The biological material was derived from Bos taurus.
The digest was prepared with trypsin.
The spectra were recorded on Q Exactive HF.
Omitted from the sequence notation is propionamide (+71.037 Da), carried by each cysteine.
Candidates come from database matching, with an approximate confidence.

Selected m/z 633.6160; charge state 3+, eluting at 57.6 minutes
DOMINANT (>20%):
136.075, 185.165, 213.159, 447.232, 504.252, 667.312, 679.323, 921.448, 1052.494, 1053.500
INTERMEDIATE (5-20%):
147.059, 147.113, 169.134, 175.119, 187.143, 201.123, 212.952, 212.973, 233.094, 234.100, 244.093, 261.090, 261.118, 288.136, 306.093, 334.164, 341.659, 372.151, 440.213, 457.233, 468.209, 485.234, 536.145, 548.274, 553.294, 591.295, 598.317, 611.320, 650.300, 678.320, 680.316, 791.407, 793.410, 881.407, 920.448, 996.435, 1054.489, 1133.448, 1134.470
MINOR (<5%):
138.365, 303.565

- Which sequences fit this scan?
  {"AGDQIICMDDVYGGTNR": "high, 99%"}

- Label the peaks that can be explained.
  y5 at 504.252 | y6 at 667.312 | imm Y at 136.075 | y4 at 447.232 | b5 at 485.234 | y1 at 175.119 | internal CMDD at 536.145 | b6 at 598.317 | b10 at 1133.448 | b3 at 244.093 | y9 at 996.435 | b4 at 372.151 | b5-NH3 at 468.209 | y6-NH3 at 650.300 | y8 at 881.407 | internal IC at 288.136 | y6 2+ at 334.164 | internal CM at 306.093
Likely interfering peptide: LVMELSGEMVR, 2+, precursor 632.32. Ions: b2 at 213.159 | y5 at 591.295 | y6 at 678.320 | y7 at 791.407 | y8 at 920.448